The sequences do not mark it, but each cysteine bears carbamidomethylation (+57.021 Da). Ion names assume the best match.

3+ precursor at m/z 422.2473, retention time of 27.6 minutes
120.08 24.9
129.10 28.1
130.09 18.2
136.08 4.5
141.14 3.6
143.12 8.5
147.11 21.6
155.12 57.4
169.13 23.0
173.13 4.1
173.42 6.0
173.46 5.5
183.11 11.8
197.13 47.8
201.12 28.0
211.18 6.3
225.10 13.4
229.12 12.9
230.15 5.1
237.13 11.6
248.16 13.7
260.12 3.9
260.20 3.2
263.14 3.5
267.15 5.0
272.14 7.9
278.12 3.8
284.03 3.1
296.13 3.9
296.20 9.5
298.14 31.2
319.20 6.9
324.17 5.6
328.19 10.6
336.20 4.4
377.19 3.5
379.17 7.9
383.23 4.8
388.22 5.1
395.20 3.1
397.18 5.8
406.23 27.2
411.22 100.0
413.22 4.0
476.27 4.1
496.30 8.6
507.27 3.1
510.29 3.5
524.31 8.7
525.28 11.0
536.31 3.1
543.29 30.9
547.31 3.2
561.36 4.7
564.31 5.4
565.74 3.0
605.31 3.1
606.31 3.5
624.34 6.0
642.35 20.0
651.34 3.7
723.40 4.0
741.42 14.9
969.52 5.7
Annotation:
- y1 +K, 147.11
- y2 +T, 248.16
- y3 +A, 319.20
- y4 +S, 406.23
- y5 +H, 543.29
- y5 2+, 272.14
- y6 +V, 642.35
- y7 +V, 741.42
- y9 +DI, 969.52
- b2 +[Delta:H(2)C(2)]-LG, 197.13
- b3 +V, 296.20
- b4 +D, 411.22
- b5 +I, 524.31
- y1-H2O, 129.10
- y1-NH3, 130.09
- y2-H2O, 230.15
- y4-H2O, 388.22
- y5-H2O, 525.28
- y5-H2O 2+, 263.14
- y6-H2O, 624.34
- y7-H2O, 723.40
- y9-H2O 2+, 476.27
- a2, 169.13
- a4, 383.23
- internal DI-CO, 201.12
- internal HS, 225.10
- internal DI, 229.12
- internal VH, 237.13
- internal HSA-H2O, 278.12
- internal HSA, 296.13
- internal VHS, 324.17
- internal VDI, 328.19
- internal VVH, 336.20
- internal VHSA, 395.20
- internal HSAT, 397.18
First choice: [Delta:H(2)C(2)]-LGVDIVVHSATK
P(correct): 0.90
PTMs: an acetaldehyde adduct on the N-terminus | Precursor error: +1.1 ppm | Backbone bonds with an ion: 10 of 11 | Precursor neutral mass: 1263.720 Da | Order taken from the database: L1-G2

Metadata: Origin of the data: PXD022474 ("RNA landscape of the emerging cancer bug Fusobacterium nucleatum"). Species sampled: Fusobacterium nucleatum subsp. nucleatum ATCC 23726. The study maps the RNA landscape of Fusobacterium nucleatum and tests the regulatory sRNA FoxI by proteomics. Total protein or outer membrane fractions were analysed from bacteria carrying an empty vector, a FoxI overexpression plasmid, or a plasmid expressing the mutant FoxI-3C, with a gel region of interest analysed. Experimental condition: strain: ATCC 23726. The digesting enzyme was trypsin. The peptide ions were fragmented by HCD; the mass spectrometer was Orbitrap Fusion.